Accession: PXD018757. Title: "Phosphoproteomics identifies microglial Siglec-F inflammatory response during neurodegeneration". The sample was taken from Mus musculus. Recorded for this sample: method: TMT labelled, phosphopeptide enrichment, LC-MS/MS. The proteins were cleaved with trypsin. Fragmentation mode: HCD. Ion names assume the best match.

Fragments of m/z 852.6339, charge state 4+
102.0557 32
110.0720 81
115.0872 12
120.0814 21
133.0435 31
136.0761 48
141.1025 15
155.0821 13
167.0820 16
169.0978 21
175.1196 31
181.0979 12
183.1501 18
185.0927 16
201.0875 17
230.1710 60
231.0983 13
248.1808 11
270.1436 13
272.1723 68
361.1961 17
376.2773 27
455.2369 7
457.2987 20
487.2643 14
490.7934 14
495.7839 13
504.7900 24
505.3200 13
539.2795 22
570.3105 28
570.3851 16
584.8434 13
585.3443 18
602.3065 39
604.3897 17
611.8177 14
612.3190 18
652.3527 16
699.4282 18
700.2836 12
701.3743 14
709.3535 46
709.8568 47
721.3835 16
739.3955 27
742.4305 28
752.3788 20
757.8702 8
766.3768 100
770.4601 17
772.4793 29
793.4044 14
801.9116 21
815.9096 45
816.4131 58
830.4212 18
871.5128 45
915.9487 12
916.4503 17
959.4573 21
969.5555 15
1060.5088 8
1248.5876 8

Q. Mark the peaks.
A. y1 +R at 175.1196; y2 +P at 272.1723; y5 +FNS[Phospho] at 700.2836; b2 +[TMT6plex]-NI at 457.2987; b3 +I at 570.3851; b4 +E at 699.4282; b5 +A at 770.4601; b6 +T at 871.5128; b7(2+) +H at 504.7900; b8(2+) +M at 570.3105; b10(2+) +YD at 709.3535; b11(2+) +N at 766.3768; b12(2+) +V at 815.9096; b14(2+) +AE at 915.9487; y4-H3PO4 at 455.2369; y5-H3PO4 at 602.3065; y6-H3PO4 at 701.3743; y7-H3PO4 at 830.4212; y8-H3PO4 at 959.4573; y9-H3PO4 at 1060.5088; y11-H3PO4 at 1248.5876; b7-H2O(2+) at 495.7839; b11-NH3(2+) at 757.8702; internal EA at 201.0875; internal TE at 231.0983; E immonium at 102.0557; H immonium at 110.0720; F immonium at 120.0814; C(cam) immonium at 133.0435; Y immonium at 136.0761; intact tag at 230.1710; b10(2+) isotope at 709.8568; b12(2+) isotope at 816.4131; b14(2+) isotope at 916.4503

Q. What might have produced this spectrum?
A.
1. [TMT6plex]-NIIEATHMYDNVAEAC[Carbamidomethyl]STTEEVFNS[Phospho]PR, 99%

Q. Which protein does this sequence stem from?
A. Rho GTPase-activating protein 35 (Arhgap35, Q91YM2), residues 946 to 972.

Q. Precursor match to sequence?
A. theoretical_mz=852.6335; error=+0.4 ppm.